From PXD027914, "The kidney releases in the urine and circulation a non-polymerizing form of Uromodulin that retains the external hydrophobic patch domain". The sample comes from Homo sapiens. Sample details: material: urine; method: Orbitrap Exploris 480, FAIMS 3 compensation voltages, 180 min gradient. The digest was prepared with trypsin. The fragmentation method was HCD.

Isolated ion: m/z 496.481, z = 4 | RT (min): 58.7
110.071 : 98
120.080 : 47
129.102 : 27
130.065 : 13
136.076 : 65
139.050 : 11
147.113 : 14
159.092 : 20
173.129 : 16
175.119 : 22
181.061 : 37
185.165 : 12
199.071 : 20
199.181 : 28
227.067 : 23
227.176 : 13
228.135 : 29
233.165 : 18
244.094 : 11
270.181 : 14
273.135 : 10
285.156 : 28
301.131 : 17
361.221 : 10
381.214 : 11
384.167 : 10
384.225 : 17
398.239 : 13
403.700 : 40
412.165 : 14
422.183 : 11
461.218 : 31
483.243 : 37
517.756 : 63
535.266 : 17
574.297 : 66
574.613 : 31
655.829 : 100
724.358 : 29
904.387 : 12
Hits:
1) EDQYHYLLDRN[Deamidated]LSC[Carbamidomethyl]R 0.99
Modifications: deamidation on N11 and carbamidomethylation on C14 | Formula: C84H127N25O29S | Theoretical neutral mass: 1981.8952 Da | Matched intensity: 63% | Bonds covered: 9 of 14 | Protein match: Plasma serine protease inhibitor (SERPINA5, P05154) | Residues whose order the peaks leave open: E1-Y4, R10-N11, S13-C14
Peak annotations: 655.829 -> y10++, 110.071 -> imm(H), 574.297 -> y9++, 136.076 -> imm(Y), 517.756 -> y8++, 403.700 -> y6++, 483.243 -> y11+++, 461.218 -> y7++, 724.358 -> y11++, 199.181 -> internal LL-CO, 227.067 -> b2-H2O, 175.119 -> y1, 301.131 -> internal YH, 535.266 -> y4, 227.176 -> internal LL, 904.387 -> y7-NH3, 244.094 -> internal DQ, 422.183 -> y3, 273.135 -> internal YH-CO